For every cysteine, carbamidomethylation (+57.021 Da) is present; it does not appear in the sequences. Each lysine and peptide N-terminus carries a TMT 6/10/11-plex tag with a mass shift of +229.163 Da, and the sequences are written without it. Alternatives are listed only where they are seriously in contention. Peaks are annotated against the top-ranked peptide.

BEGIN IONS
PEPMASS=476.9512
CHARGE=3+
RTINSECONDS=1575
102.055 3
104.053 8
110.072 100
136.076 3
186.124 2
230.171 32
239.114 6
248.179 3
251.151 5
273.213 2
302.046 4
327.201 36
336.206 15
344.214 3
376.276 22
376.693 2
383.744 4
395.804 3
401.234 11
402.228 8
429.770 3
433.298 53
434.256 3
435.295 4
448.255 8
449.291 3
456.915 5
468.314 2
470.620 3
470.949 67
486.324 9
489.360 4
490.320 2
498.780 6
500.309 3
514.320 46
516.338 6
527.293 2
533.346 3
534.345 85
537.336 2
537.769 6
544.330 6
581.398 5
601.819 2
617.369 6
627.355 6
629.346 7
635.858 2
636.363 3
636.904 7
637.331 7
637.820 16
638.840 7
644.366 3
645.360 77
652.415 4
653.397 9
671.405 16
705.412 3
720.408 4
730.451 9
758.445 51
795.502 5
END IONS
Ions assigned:
- 376.276: y1
- 433.298: y2
- 534.345: y3
- 671.405: y4
- 336.206: y4²⁺
- 344.214: b1
- 401.234: b2
- 514.320: b3
- 645.360: b4
- 758.445: b5
- 448.255: b6²⁺
- 498.780: b7²⁺
- 527.293: b8²⁺
- 516.338: y3-H2O
- 653.397: y4-H2O
- 327.201: y4-H2O²⁺
- 383.744: y5-H2O²⁺
- 627.355: b4-H2O
- 486.324: a3
- 617.369: a4
- 730.451: a5
- 470.949: parent-H2O³⁺
- 239.114: int HT
- 251.151: int LH
- 104.053: immonium M
- 110.072: immonium H
- 230.171: intact tag
Call: NGLMLHTGK (prob. 0.99)
Molecular formula: C57[13C]8H111N15[15N]2O16S
Monoisotopic mass: 1427.8324 Da
Precursor error: -0.5 ppm
Share of listed intensity explained: 82%
Bonds covered: 8 of 8
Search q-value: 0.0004

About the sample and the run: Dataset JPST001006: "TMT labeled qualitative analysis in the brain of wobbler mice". Taxonomy: Mus musculus. Conditions of this sample: material: brain; tmt mix: wobbler and wild type; fraction: 5. Protein digestion was performed with trypsin. The spectra were recorded on Q Exactive.